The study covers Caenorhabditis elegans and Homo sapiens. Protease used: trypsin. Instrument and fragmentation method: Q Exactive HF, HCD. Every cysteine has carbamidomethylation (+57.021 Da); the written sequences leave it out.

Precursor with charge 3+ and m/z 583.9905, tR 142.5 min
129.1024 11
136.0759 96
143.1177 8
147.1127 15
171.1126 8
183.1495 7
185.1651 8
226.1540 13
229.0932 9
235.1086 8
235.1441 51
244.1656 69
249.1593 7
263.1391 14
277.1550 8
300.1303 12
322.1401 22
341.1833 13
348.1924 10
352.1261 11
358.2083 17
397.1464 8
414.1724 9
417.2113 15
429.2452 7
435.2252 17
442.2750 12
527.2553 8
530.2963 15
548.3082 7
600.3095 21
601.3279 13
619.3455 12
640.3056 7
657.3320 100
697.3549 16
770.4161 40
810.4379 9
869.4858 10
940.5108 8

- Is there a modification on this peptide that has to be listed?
  No modification to report.

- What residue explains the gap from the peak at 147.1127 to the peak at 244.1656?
  A difference of 97.0529 is observed; it matches proline (P), residue mass 97.0528.

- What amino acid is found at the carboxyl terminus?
  Lysine (K)

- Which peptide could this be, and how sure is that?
  * YVSAYLLAVLGGNANPK: high, 99%

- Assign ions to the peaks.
  129.1024 [y1-H2O] | 136.0759 [Imm-Y] | 143.1177 [internal AV-CO] | 147.1127 [y1] | 171.1126 [internal AV] | 226.1540 [y2-H2O] | 229.0932 [internal GGN] | 235.1086 [internal AY] | 235.1441 [a2] | 244.1656 [y2] | 249.1593 [internal YL-CO] | 263.1391 [b2] | 277.1550 [internal YL] | 300.1303 [internal NAN] | 322.1401 [internal SAY] | 341.1833 [y3-NH3] | 348.1924 [internal AYL] | 358.2083 [y3] | 429.2452 [y4] | 435.2252 [internal SAYL] | 600.3095 [y6] | 640.3056 [y7-NH3] | 657.3320 [y7] | 697.3549 [b6] | 770.4161 [y8] | 810.4379 [b7] | 869.4858 [y9]

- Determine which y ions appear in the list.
  y1, y2, y3, y4, y6, y7, y8 and y9.

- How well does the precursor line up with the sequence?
  The mass error is +2.0 ppm, as the calculated m/z is 583.9893.

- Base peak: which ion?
  Identity of m/z 657.3320: y7 - the last 7 residues (GGNANPK), charge 1+.

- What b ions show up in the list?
  b2, b6 and b7.